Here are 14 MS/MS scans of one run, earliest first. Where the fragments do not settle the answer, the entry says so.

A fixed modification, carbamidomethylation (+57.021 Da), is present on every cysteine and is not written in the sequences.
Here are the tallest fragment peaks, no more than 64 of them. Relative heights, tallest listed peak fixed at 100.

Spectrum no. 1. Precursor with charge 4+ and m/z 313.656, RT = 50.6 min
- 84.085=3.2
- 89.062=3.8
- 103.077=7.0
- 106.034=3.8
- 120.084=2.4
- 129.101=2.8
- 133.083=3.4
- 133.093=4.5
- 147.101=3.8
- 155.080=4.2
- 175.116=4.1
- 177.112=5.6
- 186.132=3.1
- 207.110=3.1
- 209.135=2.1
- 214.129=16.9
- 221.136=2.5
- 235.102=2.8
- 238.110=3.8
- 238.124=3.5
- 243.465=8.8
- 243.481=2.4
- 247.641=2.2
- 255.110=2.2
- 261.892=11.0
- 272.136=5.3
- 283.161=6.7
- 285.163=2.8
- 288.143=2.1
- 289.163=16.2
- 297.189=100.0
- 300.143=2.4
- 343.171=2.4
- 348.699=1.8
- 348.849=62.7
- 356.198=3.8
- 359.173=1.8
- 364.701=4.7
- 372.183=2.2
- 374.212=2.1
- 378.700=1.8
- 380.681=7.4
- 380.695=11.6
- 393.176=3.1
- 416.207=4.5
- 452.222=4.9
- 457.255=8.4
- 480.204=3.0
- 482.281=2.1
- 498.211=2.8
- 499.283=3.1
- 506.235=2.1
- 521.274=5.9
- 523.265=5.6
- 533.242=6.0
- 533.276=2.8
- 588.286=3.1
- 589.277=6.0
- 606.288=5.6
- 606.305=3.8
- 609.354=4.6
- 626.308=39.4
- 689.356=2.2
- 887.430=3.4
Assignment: no reliable match

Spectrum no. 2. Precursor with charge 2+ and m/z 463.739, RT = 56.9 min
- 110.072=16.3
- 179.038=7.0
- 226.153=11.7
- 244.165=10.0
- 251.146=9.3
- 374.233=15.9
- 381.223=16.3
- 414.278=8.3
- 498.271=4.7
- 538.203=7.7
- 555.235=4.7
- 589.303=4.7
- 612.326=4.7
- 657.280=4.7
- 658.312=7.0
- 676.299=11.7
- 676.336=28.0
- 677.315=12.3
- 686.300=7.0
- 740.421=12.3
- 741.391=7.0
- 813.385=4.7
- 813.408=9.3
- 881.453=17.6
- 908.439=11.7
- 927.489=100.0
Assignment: no confident match

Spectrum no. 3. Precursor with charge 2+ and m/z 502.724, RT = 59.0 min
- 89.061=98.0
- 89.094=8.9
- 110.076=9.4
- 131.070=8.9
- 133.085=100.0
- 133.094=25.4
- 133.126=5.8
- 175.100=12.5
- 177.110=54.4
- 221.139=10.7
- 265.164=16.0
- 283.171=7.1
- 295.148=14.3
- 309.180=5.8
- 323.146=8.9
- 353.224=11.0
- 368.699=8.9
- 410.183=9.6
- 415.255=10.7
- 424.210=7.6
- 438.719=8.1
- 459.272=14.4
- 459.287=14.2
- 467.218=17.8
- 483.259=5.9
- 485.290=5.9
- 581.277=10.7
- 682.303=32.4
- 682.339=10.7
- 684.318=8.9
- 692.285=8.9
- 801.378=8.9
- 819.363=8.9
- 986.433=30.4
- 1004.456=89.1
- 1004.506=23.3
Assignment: AGGHTNYER
P(correct): 0.70
Identified fragments:
* 295.148 = a4+
* 323.146 = b4+
* 410.183 = y6++
* 467.218 = y3+
* 581.277 = y4+
* 682.303 = y5+
* 819.363 = y6+

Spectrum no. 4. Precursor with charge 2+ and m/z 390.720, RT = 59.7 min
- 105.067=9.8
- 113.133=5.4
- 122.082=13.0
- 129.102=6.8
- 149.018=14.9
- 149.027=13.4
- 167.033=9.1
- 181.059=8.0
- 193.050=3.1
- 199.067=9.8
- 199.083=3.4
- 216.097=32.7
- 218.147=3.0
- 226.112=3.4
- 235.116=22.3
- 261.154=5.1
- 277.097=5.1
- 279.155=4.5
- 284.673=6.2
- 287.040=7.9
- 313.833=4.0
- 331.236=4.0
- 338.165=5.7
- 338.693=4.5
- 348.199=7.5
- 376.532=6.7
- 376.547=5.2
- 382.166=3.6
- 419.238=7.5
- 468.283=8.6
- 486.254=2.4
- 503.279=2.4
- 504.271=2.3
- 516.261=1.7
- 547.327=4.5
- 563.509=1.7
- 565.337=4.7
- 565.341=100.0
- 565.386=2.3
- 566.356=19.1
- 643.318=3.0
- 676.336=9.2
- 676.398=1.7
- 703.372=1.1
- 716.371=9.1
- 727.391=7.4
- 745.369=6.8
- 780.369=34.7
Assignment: no reliable match

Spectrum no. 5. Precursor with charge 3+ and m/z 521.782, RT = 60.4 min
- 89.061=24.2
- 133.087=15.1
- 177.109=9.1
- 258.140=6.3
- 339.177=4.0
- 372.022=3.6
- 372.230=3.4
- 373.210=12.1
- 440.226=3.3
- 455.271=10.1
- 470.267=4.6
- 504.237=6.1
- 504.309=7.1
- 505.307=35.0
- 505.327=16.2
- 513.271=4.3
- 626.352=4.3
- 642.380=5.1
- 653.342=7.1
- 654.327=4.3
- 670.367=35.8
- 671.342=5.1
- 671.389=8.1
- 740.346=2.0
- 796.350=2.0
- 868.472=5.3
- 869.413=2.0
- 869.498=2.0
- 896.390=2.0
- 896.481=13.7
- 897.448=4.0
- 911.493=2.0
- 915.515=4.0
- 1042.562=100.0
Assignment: unknown

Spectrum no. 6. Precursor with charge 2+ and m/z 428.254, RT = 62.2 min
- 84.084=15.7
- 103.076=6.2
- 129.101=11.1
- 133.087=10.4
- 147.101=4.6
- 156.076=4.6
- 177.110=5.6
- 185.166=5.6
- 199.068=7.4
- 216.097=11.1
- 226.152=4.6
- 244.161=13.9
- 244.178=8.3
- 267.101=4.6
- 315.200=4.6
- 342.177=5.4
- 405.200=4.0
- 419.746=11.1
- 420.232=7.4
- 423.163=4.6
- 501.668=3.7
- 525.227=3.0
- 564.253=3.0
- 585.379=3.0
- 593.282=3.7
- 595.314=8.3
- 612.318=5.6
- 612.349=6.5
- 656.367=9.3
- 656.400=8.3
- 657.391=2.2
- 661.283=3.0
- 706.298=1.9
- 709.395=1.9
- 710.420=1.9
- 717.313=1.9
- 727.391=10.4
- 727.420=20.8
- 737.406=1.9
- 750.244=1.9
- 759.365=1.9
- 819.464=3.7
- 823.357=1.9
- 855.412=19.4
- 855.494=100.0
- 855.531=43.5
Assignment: KANLNAPK
P(correct): 0.85
Identified fragments:
* 129.101 = y1-H2O+
* 226.152 = y2-H2O+
* 244.161 = y2+
* 315.200 = y3+
* 419.746 = prec-NH3++
* 595.314 = b6-NH3+
* 612.349 = b6+
* 656.367 = y6+
* 709.395 = b7+
* 855.494 = prec+

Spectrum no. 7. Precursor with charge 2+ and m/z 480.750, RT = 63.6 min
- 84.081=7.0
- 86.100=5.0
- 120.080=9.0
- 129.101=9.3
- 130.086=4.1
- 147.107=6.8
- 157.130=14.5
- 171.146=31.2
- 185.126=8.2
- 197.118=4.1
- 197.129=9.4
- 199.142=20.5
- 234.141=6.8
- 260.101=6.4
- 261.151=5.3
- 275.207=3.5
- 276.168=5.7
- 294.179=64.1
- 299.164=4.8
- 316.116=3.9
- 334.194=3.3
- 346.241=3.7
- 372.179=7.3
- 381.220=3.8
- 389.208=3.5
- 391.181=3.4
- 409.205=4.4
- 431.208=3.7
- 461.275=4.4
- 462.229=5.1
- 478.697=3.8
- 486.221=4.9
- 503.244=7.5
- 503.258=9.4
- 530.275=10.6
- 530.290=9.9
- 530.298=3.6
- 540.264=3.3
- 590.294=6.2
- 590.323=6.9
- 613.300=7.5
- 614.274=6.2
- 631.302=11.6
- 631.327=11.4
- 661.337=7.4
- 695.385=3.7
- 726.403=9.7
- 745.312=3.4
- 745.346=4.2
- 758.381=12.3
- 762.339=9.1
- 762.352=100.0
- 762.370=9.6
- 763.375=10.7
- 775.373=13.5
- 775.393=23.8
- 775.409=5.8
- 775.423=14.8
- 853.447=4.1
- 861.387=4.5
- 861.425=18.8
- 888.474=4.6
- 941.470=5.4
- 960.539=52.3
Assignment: VVMQNQNK
P(correct): 0.95
Identified fragments:
* 84.081 = imm K-NH3
* 129.101 = y1-H2O+
* 130.086 = y1-NH3+
* 171.146 = a2+
* 199.142 = b2+
* 261.151 = y2+
* 372.179 = y3-NH3+
* 389.208 = y3+
* 431.208 = y7++
* 486.221 = y4-NH3+
* 503.258 = y4+
* 614.274 = y5-NH3+
* 631.327 = y5+
* 745.312 = y6-NH3+
* 762.352 = y6+
* 861.425 = y7+

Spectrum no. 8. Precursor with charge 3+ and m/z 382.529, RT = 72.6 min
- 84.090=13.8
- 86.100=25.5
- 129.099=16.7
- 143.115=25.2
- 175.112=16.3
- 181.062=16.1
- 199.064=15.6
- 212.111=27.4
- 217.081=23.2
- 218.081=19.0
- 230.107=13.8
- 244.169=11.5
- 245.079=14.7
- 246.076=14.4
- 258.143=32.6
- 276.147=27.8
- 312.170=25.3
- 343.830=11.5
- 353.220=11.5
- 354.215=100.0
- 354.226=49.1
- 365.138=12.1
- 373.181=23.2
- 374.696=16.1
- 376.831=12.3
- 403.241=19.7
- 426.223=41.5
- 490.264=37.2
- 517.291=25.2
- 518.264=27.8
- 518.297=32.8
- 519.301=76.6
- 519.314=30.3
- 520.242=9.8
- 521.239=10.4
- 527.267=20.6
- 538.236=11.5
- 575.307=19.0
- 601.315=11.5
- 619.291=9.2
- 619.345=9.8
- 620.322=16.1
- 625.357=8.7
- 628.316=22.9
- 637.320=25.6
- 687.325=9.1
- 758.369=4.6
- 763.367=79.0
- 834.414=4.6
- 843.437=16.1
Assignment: RFVDTTNHR
P(correct): 0.75
Identified fragments:
* 403.241 = b3+
* 426.223 = y3+
* 518.264 = b4+
* 527.267 = y4+
* 601.315 = b5-H2O+
* 628.316 = y5+
* 834.414 = b7+

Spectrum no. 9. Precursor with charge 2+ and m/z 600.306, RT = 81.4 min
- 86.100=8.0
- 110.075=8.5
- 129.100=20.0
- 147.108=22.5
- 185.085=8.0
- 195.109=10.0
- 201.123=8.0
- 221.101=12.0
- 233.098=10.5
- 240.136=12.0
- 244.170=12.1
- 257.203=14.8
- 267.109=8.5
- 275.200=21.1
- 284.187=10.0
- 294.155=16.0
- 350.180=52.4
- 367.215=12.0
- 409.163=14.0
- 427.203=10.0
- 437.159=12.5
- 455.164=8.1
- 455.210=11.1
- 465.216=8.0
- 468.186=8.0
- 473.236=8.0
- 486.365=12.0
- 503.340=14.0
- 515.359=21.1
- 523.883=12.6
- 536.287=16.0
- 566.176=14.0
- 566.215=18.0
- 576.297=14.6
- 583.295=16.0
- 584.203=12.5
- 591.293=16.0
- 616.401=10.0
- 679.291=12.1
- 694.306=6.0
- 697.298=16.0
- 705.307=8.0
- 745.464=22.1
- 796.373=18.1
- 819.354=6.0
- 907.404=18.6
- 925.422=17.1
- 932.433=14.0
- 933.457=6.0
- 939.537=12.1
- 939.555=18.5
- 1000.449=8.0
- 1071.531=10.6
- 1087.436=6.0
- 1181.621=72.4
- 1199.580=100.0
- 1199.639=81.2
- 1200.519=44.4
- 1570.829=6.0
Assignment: EMGHEIVEKK
P(correct): 0.80
Identified fragments:
* 233.098 = a2+
* 437.159 = b4-H2O+
* 455.164 = b4+
* 584.203 = b5+
* 591.293 = prec-H2O++
* 616.401 = y5+
* 679.291 = b6-H2O+
* 697.298 = b6+
* 796.373 = b7+
* 907.404 = b8-H2O+
* 925.422 = b8+
* 939.537 = y8+

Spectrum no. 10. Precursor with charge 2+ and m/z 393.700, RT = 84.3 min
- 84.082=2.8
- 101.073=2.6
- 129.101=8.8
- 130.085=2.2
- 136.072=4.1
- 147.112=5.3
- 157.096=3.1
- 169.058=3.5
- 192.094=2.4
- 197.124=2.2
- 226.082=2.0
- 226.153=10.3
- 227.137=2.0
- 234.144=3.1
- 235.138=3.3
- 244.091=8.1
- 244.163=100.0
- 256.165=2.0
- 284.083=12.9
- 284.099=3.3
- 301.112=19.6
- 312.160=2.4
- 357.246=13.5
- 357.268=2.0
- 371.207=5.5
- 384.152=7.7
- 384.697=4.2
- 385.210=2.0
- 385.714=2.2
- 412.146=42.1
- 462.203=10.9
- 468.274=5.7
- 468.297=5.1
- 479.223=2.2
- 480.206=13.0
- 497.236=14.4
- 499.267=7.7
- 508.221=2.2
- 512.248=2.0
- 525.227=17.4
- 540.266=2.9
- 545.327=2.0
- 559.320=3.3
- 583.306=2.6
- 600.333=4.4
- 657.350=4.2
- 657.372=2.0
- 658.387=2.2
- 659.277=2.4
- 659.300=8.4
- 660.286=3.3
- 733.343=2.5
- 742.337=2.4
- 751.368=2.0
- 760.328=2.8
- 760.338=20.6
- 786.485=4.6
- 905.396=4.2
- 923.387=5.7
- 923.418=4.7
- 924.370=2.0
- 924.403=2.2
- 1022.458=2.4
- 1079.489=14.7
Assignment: EGDQIPK
P(correct): 0.95
Identified fragments:
* 129.101 = y1-H2O+
* 130.085 = y1-NH3+
* 147.112 = y1+
* 169.058 = b2-H2O+
* 226.153 = y2-H2O+
* 227.137 = y2-NH3+
* 244.091 = internal DQ
* 244.163 = y2+
* 284.083 = b3-H2O+
* 301.112 = internal GDQ
* 357.246 = y3+
* 384.697 = prec-H2O++
* 412.146 = b4-H2O+
* 468.274 = y4-NH3+
* 525.227 = b5-H2O+
* 583.306 = y5-NH3+
* 600.333 = y5+
* 657.350 = y6+
Probable second peptide in the scan: VGVYTCGAHSK, 3+, precursor 393.52. Ions: b2+ 157.096, y2+ 234.144, b3+ 256.165, y7+ 760.338, y9+ 1022.458, y10+ 1079.489

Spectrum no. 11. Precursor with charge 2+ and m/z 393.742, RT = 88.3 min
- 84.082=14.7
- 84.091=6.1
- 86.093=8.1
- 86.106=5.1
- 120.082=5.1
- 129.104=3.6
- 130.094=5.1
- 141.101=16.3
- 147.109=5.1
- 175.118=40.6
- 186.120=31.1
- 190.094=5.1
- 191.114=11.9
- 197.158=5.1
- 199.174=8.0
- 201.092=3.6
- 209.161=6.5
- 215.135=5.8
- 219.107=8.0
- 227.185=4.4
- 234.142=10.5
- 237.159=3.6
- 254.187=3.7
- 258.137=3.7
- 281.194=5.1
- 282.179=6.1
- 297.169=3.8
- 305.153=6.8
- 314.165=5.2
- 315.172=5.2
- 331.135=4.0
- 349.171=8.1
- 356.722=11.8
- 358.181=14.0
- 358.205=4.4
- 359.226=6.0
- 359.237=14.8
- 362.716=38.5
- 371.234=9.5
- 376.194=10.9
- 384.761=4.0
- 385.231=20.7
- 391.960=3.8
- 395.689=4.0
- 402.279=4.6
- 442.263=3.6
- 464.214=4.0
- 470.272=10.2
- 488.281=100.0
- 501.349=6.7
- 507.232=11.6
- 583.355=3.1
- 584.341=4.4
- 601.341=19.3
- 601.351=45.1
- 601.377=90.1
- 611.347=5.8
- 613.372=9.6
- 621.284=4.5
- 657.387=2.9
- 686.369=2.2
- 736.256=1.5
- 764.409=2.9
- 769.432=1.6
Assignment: not identified

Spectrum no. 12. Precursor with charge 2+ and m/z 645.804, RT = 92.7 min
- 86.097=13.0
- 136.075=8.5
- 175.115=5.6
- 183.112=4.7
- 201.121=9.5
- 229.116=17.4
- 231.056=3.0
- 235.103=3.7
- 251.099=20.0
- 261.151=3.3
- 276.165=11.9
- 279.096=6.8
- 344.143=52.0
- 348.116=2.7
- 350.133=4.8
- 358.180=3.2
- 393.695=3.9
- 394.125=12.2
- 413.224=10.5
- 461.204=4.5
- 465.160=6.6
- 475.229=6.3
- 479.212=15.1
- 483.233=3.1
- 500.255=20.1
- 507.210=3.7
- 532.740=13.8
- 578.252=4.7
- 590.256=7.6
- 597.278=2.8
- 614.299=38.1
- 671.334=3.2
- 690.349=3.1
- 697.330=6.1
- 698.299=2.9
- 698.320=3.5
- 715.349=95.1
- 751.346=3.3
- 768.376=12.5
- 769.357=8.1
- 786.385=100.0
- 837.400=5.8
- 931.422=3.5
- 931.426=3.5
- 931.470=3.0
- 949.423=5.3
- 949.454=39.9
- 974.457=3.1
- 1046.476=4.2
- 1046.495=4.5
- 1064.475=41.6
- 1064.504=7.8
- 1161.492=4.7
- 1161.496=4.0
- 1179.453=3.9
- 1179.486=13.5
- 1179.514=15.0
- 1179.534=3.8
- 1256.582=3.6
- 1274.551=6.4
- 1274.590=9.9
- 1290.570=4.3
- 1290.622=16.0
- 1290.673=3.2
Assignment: LNNYATNSHTR
P(correct): 0.90
Identified fragments:
* 86.097 = imm L/I
* 136.075 = imm Y
* 175.115 = y1+
* 276.165 = y2+
* 358.180 = y6++
* 393.695 = y7++
* 413.224 = y3+
* 475.229 = y8++
* 483.233 = y4-NH3+
* 500.255 = y4+
* 597.278 = y5-NH3+
* 614.299 = y5+
* 697.330 = y6-H2O+
* 698.320 = y6-NH3+
* 715.349 = y6+
* 768.376 = y7-H2O+
* 769.357 = y7-NH3+
* 786.385 = y7+
* 931.426 = y8-H2O+
* 949.454 = y8+
* 1046.476 = y9-NH3+
* 1290.622 = prec+

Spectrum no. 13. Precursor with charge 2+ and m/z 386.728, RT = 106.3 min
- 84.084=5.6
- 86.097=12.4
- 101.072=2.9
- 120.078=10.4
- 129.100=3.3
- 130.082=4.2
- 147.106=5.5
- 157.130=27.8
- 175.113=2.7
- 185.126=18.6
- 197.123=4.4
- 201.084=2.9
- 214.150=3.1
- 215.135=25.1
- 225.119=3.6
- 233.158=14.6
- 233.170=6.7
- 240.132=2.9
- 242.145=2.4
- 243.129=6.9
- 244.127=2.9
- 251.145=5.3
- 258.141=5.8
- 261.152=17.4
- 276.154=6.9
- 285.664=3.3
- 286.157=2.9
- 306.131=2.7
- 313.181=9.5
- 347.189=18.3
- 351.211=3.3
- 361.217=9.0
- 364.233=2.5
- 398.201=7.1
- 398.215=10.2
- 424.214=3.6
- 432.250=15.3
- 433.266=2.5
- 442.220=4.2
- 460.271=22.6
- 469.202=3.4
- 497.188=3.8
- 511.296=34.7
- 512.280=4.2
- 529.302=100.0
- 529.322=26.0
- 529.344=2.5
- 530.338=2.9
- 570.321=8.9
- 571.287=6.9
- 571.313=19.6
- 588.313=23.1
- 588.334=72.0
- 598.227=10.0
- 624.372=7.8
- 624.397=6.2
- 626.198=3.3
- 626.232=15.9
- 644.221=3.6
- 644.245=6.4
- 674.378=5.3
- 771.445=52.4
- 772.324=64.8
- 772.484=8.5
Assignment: AIQIAEK
P(correct): 0.90
Identified fragments:
* 86.097 = imm L/I
* 101.072 = imm Q
* 129.100 = y1-H2O+
* 157.130 = a2+
* 185.126 = b2+
* 258.141 = y2-H2O+
* 276.154 = y2+
* 285.664 = y5-H2O++
* 286.157 = y5-NH3++
* 313.181 = b3+
* 347.189 = y3+
* 351.211 = y6++
* 460.271 = y4+
* 570.321 = y5-H2O+
* 571.313 = y5-NH3+
* 588.334 = y5+

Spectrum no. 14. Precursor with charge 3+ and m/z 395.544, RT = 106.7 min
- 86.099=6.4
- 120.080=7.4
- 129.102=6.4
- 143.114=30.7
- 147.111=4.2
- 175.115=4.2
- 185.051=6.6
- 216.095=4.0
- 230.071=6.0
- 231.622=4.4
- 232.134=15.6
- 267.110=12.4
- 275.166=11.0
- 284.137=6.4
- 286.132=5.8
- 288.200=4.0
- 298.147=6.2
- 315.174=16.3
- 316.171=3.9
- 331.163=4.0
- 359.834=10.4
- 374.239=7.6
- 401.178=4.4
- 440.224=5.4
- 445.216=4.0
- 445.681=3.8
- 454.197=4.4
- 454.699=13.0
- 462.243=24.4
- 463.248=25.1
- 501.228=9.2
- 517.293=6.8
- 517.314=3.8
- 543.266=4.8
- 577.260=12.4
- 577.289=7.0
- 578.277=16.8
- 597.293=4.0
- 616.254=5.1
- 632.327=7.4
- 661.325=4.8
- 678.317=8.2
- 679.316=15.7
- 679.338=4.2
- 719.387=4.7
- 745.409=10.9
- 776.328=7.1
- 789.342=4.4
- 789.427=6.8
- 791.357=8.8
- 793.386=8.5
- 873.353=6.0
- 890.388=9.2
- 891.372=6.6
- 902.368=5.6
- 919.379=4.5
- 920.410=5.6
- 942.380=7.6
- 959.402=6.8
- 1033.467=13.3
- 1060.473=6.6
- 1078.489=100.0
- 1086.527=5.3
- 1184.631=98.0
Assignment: not identified

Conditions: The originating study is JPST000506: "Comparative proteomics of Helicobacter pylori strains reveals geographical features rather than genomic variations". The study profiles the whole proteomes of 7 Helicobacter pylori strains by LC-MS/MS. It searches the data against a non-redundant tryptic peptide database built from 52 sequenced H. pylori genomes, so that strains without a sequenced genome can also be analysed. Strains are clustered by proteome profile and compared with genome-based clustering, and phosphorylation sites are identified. Conditions of this sample: organism: Helicobacter pylori. The protease here was trypsin.